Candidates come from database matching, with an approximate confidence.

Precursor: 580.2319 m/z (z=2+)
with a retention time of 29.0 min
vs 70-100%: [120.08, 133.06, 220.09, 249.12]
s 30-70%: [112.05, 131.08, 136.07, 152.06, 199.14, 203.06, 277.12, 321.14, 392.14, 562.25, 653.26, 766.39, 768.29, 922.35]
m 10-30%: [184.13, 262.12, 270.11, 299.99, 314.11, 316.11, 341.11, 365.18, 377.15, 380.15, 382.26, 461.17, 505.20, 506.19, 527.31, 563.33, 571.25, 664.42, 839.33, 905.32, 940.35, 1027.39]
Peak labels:
- 133.06: y1
- 220.09: y2
- 321.14: y3
- 277.12: b2
- 392.14: b3
- 506.19: b4
- 653.26: b5
- 768.29: b6
- 839.33: b7
- 1027.39: b9
- 203.06: y2-NH3
- 922.35: b8-H2O
- 249.12: a2
- 377.15: DNF internal
- 120.08: F immonium
Match: FEDNFDATSN
Probability correct: 0.99
Competing matches: none in contention
Precursor mass error: +2.3 ppm; Bond coverage: 8 of 9; Neutral mass: 1158.449 Da; Specificity: one end was not made by the enzyme

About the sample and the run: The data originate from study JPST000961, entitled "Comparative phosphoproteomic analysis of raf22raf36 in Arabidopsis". Source species: Arabidopsis thaliana. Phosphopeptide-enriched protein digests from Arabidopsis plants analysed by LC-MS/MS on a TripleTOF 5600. Peptides were generated by digestion with trypsin. Which instrument? TripleTOF 5600.